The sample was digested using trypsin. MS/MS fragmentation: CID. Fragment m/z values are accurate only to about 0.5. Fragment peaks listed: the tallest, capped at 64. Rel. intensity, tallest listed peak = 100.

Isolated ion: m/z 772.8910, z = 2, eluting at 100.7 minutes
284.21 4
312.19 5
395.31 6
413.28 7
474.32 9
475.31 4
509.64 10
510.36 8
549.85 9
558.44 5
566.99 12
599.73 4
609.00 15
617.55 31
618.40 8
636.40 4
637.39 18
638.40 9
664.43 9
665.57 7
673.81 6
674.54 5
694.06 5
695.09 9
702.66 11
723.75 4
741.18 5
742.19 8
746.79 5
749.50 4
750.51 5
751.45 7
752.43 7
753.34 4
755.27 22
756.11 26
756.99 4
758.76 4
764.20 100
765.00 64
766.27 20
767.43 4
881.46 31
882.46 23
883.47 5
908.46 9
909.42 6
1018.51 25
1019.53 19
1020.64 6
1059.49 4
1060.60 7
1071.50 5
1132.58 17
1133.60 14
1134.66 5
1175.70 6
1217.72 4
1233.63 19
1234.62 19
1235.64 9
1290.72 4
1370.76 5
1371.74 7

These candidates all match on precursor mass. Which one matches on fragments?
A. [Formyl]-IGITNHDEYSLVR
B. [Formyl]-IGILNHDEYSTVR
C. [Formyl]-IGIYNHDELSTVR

Candidate A. Count the b and y ions that match: 19 for A, 7 for B and 8 for C.

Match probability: 85%
Fragment assignments:
284.21 a3
312.19 b3
395.31 b4-H2O
413.28 b4
474.32 y4
509.64 y8²⁺
510.36 b5-NH3
566.99 y9²⁺
617.55 y10²⁺
637.39 y5
638.40 y5 13C
664.43 b6
673.81 y11²⁺
702.66 y12²⁺
749.50 y6-NH3
751.45 a7
764.20 parent-H2O²⁺
881.46 y7
908.46 b8
909.42 b8 13C
1018.51 y8
1019.53 y8 13C
1071.50 b9
1132.58 y9
1133.60 y9 13C
1233.63 y10
1370.76 b12